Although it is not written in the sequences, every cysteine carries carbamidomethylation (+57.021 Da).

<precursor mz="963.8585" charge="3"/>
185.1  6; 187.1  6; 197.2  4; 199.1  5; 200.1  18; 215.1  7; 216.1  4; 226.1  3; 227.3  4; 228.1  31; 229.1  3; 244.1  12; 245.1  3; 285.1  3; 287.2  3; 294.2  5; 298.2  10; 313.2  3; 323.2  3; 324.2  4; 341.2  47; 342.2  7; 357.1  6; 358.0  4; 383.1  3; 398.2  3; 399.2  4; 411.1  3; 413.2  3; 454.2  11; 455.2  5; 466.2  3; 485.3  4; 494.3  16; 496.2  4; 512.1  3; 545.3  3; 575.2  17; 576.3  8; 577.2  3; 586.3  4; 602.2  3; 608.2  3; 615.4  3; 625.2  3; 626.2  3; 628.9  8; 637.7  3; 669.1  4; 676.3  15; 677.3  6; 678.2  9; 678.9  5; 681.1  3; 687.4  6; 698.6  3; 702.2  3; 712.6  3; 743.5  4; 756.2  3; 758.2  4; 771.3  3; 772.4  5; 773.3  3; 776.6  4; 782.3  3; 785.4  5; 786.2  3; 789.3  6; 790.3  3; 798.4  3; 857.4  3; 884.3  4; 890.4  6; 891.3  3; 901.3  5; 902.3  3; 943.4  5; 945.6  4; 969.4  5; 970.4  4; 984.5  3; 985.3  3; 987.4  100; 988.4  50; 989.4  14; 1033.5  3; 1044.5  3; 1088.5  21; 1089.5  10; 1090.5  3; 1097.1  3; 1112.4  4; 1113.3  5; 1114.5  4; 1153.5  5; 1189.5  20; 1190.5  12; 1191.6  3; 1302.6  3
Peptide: NLILGNFETGQSVLTLTTPTLTPTTTR (0.99)
Mods: none
Precursor error: +1.4 ppm
Share of listed intensity explained: 57%
Cleavages seen: 12 of 26
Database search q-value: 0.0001
Taxon: Drosophila melanogaster
Measured neutral mass: 2888.554 Da
Stretches of unproven order: N1-L2, G5-N6, F7-T15, P23-R27
Assignments: {"y5": 575.2, "y6": 676.3, "y7": 789.3, "y8": 890.4, "y9": 987.4, "y9^2+": 494.3, "y10": 1088.5, "y11": 1189.5, "y12": 1302.6, "b2": 228.1, "b3": 341.2, "b4": 454.2, "b6": 625.2, "y7-18": 771.3, "y9-18": 969.4, "b6-17": 608.2, "b13-18^2+": 678.2, "a2": 200.1, "y5 M+1": 576.3, "y6 M+1": 677.3, "y7 M+1": 790.3, "y8 M+1": 891.3, "y9 M+1": 988.4, "y10 M+1": 1089.5, "y11 M+1": 1190.5}

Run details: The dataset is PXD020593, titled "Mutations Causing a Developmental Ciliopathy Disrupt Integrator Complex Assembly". The study covers Drosophila melanogaster and Homo sapiens. Experimental condition: strain: S2. Enzyme used for proteolysis: trypsin. Instrument used: Orbitrap Fusion. Fragments were measured at unit resolution, so match them within 0.5 m/z.